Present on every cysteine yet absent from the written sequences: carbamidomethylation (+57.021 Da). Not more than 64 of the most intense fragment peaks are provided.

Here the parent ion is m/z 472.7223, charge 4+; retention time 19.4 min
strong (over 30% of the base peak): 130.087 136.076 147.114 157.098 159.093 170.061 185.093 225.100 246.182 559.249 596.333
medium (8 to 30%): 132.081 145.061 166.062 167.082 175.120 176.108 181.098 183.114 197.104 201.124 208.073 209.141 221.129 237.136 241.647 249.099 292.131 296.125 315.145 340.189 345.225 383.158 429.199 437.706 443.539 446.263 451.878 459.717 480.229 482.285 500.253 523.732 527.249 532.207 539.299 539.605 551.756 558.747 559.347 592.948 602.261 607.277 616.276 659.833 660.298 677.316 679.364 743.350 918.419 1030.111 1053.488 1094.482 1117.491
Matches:
1) SGVYQHVAGDMM[Oxidation]GGHAVR (60%)
2) SGVYQHVAGDM[Oxidation]MGGHAVR (40%)
Same sequence; the site is what is uncertain.
Neutral mass: 1886.860 Da
Fragment annotation (first sequence): Imm-Y (136.08), b2 (145.06), y1 (175.12), y4^2+ (241.65), y3 (345.23), y8^2+ (437.71), y13^3+ (451.88), y4 (482.29), y10^2+ (523.73), y11-CH4SO^2+ (527.25), y11^2+ (559.25), y6 (596.33), y13^2+ (677.32), y7-CH4SO (679.36), y11-CH4SO (1053.49), y11 (1117.49)

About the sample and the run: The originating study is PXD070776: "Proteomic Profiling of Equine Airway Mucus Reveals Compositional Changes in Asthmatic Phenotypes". Species sampled: Equus caballus. The sample: material: airway mucus from bronchoalveolar lavage fluid; extract: Alcian Blue precipitated mucus pellet, FASP tryptic digest. The enzyme used for digestion was trypsin. Mass spectrometer: Q Exactive HF. Fragmentation method: HCD.